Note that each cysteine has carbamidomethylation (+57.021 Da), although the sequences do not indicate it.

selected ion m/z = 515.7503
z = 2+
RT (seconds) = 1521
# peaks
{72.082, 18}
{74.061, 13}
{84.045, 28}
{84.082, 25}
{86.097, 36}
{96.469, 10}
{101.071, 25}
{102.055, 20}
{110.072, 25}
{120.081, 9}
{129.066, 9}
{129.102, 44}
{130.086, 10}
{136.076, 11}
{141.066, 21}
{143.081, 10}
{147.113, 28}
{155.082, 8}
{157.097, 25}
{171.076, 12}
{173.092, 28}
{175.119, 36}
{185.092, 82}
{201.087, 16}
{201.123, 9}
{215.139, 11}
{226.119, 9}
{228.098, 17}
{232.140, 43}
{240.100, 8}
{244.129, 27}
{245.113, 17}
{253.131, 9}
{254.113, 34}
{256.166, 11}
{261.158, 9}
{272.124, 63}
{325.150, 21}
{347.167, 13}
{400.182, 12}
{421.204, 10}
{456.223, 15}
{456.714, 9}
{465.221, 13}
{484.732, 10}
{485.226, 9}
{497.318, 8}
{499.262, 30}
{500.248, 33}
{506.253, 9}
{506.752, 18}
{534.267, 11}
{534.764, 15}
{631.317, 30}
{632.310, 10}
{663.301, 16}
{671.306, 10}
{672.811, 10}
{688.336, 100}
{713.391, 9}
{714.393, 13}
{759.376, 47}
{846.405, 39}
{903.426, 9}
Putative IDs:
- (+26)-TGSAGNGLDGR, 85%
Mass error: +2.0 ppm
Cleavages seen: 8 of 10
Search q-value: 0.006
Protein: Basement membrane-specific heparan sulfate proteoglycan core protein (WBGene00099475, A0A8R1YA67)
Observed mass: 1029.486 Da
Fragment annotation:
- y1, 175.12
- y2, 232.14
- y3, 347.17
- y6, 631.32
- y7, 688.34
- y8, 759.38
- y9, 846.41
- y10, 903.43
- b2, 185.09
- b3, 272.12
- b5, 400.18
- y5-18, 499.26
- y5-17, 500.25
- y7-17, 671.31
- b3-18, 254.11
- b4-18, 325.15
- a2, 157.10
- a3, 244.13
- AG-28 internal, 101.07
- AG internal, 129.07
- imm(T), 74.06
- imm(L/I), 86.10

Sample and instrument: Species in the dataset: Caenorhabditis briggsae and Pristionchus pacificus. Conditions of this sample: material: whole animals (gravid adults); genotype: wild type; treatment: IgG control (rabbit IgG); time: adult; extract: immunoprecipitation. Cleavage enzyme: trypsin. Acquired on Q Exactive Plus with HCD.